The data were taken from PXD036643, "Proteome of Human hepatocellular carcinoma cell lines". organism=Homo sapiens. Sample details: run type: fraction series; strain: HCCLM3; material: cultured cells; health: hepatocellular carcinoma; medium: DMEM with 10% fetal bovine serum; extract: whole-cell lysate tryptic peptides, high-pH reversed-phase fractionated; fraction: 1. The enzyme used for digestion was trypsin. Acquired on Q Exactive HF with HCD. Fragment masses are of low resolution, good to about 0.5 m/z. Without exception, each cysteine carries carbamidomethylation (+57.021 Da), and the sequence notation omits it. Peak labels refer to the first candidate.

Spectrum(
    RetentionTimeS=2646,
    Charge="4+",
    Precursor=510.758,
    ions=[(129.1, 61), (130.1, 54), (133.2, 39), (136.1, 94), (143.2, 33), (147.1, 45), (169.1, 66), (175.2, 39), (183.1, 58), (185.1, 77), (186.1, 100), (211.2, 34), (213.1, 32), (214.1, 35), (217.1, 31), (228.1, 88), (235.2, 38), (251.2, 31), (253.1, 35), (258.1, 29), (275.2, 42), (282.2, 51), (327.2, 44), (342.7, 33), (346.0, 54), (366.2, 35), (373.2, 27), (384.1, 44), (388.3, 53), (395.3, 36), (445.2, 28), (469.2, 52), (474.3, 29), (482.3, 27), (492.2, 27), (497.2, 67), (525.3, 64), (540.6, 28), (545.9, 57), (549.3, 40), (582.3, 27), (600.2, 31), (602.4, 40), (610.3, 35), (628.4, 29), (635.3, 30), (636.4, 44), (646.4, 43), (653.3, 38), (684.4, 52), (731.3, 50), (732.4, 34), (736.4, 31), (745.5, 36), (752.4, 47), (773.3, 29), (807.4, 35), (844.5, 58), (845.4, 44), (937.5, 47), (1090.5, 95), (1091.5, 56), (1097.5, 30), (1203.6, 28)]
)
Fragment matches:
y1 +K 147.1
y2 +Q 275.2
y3 +L 388.3
y4 +H 525.3
y5 +Q 653.3
y6 +V 752.4
y8 +GQ 937.5
y8(2+) 469.2
y9 +C 1097.5
y9(2+) 549.3
b4 497.2
b5 +I 610.3
b6 +Y 773.3
b7 +A 844.5
y1-18 129.1
y2-17 258.1
y5-18 635.3
a2 217.1
a5 582.3
Y immonium 136.1
Likeliest peptide: LMDHIYAVCGQVQHLQK - firm, 99%
Calculated mass: 2039.0081 Da | Cleavages seen: 12 of 16 | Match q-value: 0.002 | Organism: Homo sapiens | Residues whose order the peaks leave open: L1-H4, G10-Q11